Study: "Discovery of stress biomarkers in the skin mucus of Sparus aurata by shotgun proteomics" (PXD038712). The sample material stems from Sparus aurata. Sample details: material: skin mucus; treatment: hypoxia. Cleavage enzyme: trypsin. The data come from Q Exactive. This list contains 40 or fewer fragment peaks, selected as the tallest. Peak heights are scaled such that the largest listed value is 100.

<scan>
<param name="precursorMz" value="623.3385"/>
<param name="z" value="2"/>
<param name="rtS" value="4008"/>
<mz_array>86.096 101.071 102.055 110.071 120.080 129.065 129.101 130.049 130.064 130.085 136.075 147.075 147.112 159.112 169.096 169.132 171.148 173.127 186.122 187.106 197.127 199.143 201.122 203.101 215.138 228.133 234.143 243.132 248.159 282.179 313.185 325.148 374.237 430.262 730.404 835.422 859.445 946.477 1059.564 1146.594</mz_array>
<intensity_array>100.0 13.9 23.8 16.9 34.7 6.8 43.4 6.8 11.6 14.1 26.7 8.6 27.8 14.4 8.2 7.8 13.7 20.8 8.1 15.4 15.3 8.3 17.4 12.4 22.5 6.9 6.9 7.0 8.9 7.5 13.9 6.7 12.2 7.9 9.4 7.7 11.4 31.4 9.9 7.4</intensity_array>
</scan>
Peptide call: VSLSEENINLK (0.99)
Modifications: none
Error: +1.0 ppm
Share of listed intensity explained: 58%
Neutral mass: 1244.662 Da
Peak labels:
147.112 → y1
374.237 → y3
730.404 → y6
859.445 → y7
946.477 → y8
1059.564 → y9
1146.594 → y10
187.106 → b2
129.101 → y1-H2O
130.085 → y1-NH3
169.096 → b2-H2O
282.179 → b3-H2O
159.112 → a2
173.127 → internal SL-CO
201.122 → internal SL
228.133 → internal NI
86.096 → immonium L/I
102.055 → immonium E